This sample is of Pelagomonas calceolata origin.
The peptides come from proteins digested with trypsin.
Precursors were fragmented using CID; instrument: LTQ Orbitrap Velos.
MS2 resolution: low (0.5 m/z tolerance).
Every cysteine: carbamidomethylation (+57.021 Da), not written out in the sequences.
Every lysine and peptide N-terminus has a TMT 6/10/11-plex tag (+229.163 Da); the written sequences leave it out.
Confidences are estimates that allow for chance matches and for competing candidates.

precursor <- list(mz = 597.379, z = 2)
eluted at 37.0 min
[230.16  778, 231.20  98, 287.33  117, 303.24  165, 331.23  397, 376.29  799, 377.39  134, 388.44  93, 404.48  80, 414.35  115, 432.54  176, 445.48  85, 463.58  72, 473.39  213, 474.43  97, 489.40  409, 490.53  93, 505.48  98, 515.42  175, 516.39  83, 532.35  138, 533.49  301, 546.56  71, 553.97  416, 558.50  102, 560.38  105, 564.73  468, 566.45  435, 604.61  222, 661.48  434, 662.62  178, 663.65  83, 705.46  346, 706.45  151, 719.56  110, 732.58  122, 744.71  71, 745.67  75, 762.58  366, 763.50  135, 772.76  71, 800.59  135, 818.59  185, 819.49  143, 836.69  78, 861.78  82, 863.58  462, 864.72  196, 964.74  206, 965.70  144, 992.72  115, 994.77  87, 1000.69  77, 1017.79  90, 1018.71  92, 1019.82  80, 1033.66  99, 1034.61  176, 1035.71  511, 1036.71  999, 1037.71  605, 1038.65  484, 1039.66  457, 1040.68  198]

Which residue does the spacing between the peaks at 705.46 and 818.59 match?
Subtraction gives 113.13, which matches the residue mass of leucine or isoleucine (L/I) (113.08).

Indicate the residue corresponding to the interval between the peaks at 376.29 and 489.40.
Gap 113.11: leucine or isoleucine (L/I), residue mass 113.08.

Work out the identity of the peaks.
y1 +K 376.29 | y2 +L 489.40 | y4 +AT 661.48 | y5 +T 762.58 | y6 +T 863.58 | y6^2 432.54 | b1 +T 331.23 | b3 +TT 533.49 | b5 +AT 705.46 | b6 +L 818.59 | y5-H2O 744.71 | b2-H2O 414.35 | b3-H2O 515.42 | b6-H2O 800.59 | a1 303.24 | a2 404.48 | y1 iso1 377.39 | y2 iso1 490.53 | y4 iso1 662.62 | b5 iso1 706.45 | y5 iso1 763.50 | y6 iso1 864.72

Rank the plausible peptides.
TTTATLK
Assignment confidence: near certain

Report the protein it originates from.
LrgB-like protein (PECAL_1P13280, A0A8J2WEB0), residues 283 to 289.